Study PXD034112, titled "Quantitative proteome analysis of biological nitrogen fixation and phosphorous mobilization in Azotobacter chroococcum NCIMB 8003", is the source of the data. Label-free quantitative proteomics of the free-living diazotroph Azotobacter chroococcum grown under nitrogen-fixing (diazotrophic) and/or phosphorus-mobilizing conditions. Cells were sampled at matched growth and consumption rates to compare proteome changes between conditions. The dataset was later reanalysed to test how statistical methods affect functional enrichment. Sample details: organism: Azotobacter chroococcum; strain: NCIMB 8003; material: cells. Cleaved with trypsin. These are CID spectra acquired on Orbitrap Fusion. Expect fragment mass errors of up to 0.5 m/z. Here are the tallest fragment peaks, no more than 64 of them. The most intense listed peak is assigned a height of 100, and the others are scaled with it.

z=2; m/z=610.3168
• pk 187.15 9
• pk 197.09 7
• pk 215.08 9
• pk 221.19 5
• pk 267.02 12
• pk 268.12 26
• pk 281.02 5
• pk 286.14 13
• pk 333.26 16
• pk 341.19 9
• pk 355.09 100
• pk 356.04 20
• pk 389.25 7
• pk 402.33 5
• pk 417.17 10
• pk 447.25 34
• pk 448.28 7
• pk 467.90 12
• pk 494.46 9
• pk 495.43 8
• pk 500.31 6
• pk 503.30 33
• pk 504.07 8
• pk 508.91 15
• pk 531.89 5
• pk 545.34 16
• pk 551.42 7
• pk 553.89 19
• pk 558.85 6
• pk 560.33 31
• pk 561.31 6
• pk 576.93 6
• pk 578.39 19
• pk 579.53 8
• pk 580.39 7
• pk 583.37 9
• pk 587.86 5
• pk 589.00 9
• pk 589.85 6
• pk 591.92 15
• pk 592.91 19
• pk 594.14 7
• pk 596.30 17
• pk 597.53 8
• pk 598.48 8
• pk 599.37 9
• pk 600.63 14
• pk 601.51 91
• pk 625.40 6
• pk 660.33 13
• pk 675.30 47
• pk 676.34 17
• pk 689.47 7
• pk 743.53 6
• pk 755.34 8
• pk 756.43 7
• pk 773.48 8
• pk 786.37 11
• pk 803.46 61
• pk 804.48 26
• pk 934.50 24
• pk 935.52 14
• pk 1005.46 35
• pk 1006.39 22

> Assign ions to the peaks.
333.26 y3
447.25 y4
560.33 y5
675.30 y6
803.46 y7
402.33 y7^2+
934.50 y8
467.90 y8^2+
1005.46 y9
503.30 y9^2+
553.89 y10^2+
215.08 b2
286.14 b3
417.17 b4
545.34 b5
660.33 b6
773.48 b7
786.37 y7-NH3
197.09 b2-H2O
268.12 b3-H2O
755.34 b7-H2O
187.15 a2
389.25 a4
601.51 p-H2O^2+
448.28 y4 iso1
561.31 y5 iso1
676.34 y6 iso1
804.48 y7 iso1
935.52 y8 iso1
1006.39 y9 iso1

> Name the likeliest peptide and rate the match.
{"LTAMQDINSAR": "99%"}

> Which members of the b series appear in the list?
b2, b3, b4, b5, b6 and b7.

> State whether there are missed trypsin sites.
The peptide contains none.

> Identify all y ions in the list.
y3, y4, y5, y6, y7, y8, y9 and y10.